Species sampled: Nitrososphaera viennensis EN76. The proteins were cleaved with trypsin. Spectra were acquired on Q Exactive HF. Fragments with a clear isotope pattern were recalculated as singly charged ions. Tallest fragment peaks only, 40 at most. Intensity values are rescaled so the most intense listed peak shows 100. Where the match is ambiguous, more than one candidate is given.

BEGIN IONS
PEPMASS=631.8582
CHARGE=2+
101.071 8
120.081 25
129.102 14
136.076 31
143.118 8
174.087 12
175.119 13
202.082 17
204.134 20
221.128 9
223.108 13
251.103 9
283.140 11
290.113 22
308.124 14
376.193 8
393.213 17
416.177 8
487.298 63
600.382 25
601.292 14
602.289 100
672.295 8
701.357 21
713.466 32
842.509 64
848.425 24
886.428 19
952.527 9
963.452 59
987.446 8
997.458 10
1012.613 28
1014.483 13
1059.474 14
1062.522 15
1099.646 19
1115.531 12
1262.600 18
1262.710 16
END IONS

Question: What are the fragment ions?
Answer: y7 (842.509), y4 (487.298), y6 (713.466), imm. Y (136.076), y9 (1012.613), y5 (600.382), b3-H2O (290.113), y10 (1099.646), precursor (1262.710), b3 (308.124), y1 (175.119), a2 (223.108), b2 (251.103)

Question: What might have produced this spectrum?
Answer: YSGIELIPSKR
Probability correct: 99%

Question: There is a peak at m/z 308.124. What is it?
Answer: The ion b3 gives the peak at m/z 308.124; it corresponds to the first 3 residues (YSG), charge 1+.